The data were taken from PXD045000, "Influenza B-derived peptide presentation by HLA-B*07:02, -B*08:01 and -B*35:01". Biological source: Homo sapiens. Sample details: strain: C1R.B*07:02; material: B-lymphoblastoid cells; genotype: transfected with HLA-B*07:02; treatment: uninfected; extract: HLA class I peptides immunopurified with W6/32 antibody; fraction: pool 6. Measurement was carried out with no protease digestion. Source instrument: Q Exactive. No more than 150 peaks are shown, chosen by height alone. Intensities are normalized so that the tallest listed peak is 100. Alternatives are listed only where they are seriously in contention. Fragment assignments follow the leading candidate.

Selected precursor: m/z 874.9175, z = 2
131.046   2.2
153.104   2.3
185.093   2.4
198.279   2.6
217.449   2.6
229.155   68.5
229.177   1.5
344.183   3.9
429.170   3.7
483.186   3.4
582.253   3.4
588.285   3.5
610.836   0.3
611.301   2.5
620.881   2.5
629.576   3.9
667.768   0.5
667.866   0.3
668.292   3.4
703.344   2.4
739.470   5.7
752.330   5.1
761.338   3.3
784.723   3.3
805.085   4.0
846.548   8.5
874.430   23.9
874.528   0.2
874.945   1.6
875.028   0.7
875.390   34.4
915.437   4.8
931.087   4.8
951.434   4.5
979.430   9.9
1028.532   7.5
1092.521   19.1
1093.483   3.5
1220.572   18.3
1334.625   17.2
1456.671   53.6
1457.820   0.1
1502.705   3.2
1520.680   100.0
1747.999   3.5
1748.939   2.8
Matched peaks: y2+ +PL 229.16, y3+ +D 344.18, b4+ 483.19, b5+ +V 582.25, b8+ +M(+15.99)HL 979.43, b9+ +L 1092.52, b10+ +Q 1220.57, b11+ +N 1334.63, b12++ +A 703.34, b13+ +D 1520.68, b8-CH4SO+ 915.44, b13-NH3++ 752.33, a8+ 951.43
Possible identities:
1) TEDHVM(+15.99)HLLQNADPL: firm, 99%
Molecular formula: C74H117N21O26S | Monoisotopic mass: 1747.8199 Da | Mass error: +0.3 ppm | Share of listed intensity explained: 57% | Backbone bonds with an ion: 8 of 14 | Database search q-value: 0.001 | Protein's organism: Homo sapiens